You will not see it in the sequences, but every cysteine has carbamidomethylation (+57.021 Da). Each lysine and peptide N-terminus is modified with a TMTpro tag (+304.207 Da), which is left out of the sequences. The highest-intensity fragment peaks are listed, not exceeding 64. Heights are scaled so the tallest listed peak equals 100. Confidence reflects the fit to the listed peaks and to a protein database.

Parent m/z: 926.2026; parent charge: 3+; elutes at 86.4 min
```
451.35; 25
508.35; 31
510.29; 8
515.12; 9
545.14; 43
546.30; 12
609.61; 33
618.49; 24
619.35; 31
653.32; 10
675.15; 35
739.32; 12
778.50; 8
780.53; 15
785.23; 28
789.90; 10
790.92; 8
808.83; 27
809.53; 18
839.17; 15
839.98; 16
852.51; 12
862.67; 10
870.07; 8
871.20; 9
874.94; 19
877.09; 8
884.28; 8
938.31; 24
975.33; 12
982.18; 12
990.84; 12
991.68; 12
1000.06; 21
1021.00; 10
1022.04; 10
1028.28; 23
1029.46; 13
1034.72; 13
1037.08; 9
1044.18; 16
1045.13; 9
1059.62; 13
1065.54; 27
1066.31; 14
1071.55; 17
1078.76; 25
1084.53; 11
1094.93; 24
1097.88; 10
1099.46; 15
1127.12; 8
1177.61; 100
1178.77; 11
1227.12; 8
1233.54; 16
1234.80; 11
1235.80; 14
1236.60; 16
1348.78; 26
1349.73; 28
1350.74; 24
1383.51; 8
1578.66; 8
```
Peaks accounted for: 451.35: y1 +K; 1099.46: y6; 739.32: b4; 852.51: b5 +L; 789.90: b12^2; 839.98: b13^2 +V; 874.94: b14^2 +A
First choice: YTIGLNESLLGIVAPFWFK
Conf.: fairly confident
Modified residues: only the fixed ones
Molecular formula: C123[13C]14H208N24[15N]4O32
Calculated monoisotopic mass: 2775.5861 Da
Precursor error: -0.0 ppm
Share of listed intensity explained: 10%
Backbone bonds with an ion: 6 of 18
Organism: Mus musculus
Observed mass: 2775.586 Da

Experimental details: Biological source: Mus musculus. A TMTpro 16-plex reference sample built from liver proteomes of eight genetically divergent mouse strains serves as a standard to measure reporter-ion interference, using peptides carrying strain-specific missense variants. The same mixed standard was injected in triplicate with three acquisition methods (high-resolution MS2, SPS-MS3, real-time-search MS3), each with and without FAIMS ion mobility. Recorded for this sample: material: liver; mixed channels: liver from 8 mouse strains (129S1/SvImJ, A/J, C57BL/6J, CAST/EiJ, NOD/ShiLtJ, NZO/HlLtJ, PWK/PhJ, WSB/EiJ). The sample was digested using trypsin. The instrument in this experiment was Orbitrap Eclipse; ions were fragmented by CID. Fragment m/z values are accurate only to about 0.5.